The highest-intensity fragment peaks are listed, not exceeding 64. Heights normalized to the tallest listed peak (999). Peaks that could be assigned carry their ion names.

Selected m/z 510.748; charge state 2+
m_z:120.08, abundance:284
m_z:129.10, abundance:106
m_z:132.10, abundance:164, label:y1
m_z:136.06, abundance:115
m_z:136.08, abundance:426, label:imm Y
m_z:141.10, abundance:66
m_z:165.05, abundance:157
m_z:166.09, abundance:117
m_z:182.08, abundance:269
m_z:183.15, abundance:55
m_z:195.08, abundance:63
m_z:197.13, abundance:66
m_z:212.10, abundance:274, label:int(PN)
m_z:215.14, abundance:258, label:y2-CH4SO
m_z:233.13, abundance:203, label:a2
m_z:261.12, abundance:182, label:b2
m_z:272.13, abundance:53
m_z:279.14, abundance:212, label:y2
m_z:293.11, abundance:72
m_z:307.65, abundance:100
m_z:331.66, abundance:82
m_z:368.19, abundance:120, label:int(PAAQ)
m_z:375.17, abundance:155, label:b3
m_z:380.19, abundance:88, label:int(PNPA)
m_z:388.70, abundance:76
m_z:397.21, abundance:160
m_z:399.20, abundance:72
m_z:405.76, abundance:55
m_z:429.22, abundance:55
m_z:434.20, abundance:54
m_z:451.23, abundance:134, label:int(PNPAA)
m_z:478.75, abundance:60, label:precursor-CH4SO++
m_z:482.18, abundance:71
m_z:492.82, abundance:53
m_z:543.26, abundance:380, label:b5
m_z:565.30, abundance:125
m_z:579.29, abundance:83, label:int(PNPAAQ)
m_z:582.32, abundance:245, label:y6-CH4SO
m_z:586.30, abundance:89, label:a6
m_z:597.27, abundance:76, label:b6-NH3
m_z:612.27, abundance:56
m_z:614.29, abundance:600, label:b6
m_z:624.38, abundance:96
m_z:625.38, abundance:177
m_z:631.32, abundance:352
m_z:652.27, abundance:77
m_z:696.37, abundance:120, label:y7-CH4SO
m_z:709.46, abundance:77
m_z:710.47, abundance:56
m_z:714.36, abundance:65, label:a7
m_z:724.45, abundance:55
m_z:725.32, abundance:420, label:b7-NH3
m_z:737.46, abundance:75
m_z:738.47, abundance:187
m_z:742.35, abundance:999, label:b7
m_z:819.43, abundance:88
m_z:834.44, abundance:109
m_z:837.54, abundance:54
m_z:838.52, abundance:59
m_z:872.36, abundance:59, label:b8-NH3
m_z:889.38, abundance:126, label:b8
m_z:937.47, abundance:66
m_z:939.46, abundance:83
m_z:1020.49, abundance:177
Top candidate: YPNPAAQM(+15.99)L, 70% or REEQAQM(+15.99)L, 30%

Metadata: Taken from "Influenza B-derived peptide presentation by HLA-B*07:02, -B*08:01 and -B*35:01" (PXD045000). The sample material stems from Homo sapiens. Recorded for this sample: strain: C1R.B*35:01; material: B-lymphoblastoid cells; genotype: transfected with HLA-B*35:01; treatment: uninfected; extract: HLA class I peptides immunopurified with W6/32 antibody; fraction: pool 1. No enzymatic digestion preceded the measurement of these peptides. Analysis was carried out on Q Exactive.